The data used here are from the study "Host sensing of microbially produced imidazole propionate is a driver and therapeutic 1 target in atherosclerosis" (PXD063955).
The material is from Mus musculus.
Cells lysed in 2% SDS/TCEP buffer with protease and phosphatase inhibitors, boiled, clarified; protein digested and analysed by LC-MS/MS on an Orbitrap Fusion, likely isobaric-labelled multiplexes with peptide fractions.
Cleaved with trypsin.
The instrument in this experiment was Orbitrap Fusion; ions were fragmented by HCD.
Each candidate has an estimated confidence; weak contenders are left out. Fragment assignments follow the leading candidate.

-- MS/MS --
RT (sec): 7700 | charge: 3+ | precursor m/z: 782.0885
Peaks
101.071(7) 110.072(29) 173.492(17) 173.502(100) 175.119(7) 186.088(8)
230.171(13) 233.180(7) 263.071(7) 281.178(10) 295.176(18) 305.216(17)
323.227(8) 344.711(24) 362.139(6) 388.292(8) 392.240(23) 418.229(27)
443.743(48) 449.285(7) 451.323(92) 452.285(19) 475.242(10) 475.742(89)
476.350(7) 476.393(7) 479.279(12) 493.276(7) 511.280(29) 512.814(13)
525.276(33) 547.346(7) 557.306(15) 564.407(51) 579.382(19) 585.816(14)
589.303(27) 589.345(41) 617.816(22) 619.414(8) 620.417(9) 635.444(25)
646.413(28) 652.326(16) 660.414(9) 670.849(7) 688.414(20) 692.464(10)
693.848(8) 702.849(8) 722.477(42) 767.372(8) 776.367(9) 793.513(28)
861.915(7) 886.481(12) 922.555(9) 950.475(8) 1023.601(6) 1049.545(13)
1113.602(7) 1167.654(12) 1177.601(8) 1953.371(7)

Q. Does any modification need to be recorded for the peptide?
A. Yes. What should be reported: a TMTpro tag on the N-terminus, oxidation on M4 and a TMTpro tag on K16.

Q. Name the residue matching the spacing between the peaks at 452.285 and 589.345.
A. The difference is 137.060, which corresponds to histidine (H), residue mass 137.059.

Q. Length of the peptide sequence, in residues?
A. The peptide has 16 residues.

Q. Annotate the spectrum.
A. {"y1 +K(tmtpro)": 451.323, "y2 +I": 564.407, "y3 +A": 635.444, "y4 +S": 722.477, "y5 +A": 793.513, "y6 +E": 922.555, "y7 +T": 1023.601, "y9 +GS": 1167.654, "b1 +(tmtpro)-F": 452.285, "b2 +H": 589.345, "b2++": 295.176, "b3 +V": 688.414, "b3++": 344.711, "b4++ +M(ox)": 418.229, "b5 +D": 950.475, "b5++": 475.742, "b6 +V": 1049.545, "b6++": 525.276, "b7 +Q": 1177.601, "b7++": 589.303, "b8++ +G": 617.816, "b5-CH4SO": 886.481, "b7-CH4SO": 1113.602, "b9-H2O++": 652.326, "b10-H2O++": 702.849, "b11-H2O++": 767.372, "a3": 660.414, "int QG": 186.088, "int M(ox)D": 263.071, "int VM(ox)D": 362.139, "imm. Q": 101.071, "imm. H": 110.072, "cleaved tag": 305.216}

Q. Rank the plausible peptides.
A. (tmtpro)-FHVM(ox)DVQGSTEASAIK(tmtpro), 0.99

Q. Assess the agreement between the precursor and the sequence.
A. Calculation gives m/z 782.0869, hence an error of +2.0 ppm.

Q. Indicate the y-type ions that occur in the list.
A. y1, y2, y3, y4, y5, y6, y7 and y9.